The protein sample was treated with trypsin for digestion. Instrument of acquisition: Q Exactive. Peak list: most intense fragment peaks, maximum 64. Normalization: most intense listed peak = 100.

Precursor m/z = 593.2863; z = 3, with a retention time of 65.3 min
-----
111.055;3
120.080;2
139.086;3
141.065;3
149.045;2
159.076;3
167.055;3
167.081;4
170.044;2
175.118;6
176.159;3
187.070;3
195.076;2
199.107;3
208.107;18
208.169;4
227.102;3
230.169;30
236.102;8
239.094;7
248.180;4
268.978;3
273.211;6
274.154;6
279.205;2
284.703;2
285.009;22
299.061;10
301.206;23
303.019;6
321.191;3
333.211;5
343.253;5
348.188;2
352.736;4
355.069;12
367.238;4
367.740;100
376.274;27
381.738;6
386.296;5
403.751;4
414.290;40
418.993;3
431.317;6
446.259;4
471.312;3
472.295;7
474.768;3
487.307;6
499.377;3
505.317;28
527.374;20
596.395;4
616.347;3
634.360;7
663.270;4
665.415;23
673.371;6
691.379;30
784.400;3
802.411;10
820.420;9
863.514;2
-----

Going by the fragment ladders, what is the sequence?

For the precursor at m/z 593.2863 in charge state 3+, the neutral mass is 1776.837 Da.

y series read C-terminus first; origin at water plus a proton (19.018):
y1 376.274: +357.256 = K(+229.16)
y2 505.317: +129.043 = E
y3 634.360: +129.043 = E
y4 691.379: +57.019 = G
y5 820.420: +129.041 = E
Delta mass, final y ion to intact peptide (MH+): 957.42 = residues left unassigned

b fragments, read from the N-terminus, starting with one proton (1.007):
b1 301.206: +300.199 = A with the terminal +229.16
b2 414.290: +113.084 = L/I
b3 527.374: +113.084 = L/I

Given the precursor mass, the b ion at 527.374 and the y ion at 820.420 break bonds that are 431.06 apart: residues left unassigned

From these steps alone: [TMT6plex]-ALL<gap 431.06>EGEEK[TMT6plex]. L is written for L/I.

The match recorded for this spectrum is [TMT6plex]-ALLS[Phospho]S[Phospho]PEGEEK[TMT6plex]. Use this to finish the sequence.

- S[Phospho]S[Phospho]P: calculated 431.049, observed 431.06
The peptide's calculated mass is 1776.835 Da.

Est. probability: 99%
Assigned peaks: 230.169 tag ion; 273.211 a1; 301.206 b1; 376.274 y1; 386.296 a2; 414.290 b2; 487.307 y2-H2O; 499.377 a3; 505.317 y2; 527.374 b3; 596.395 b4-H3PO4; 616.347 y3-H2O; 634.360 y3; 673.371 y4-H2O; 691.379 y4; 802.411 y5-H2O; 820.420 y5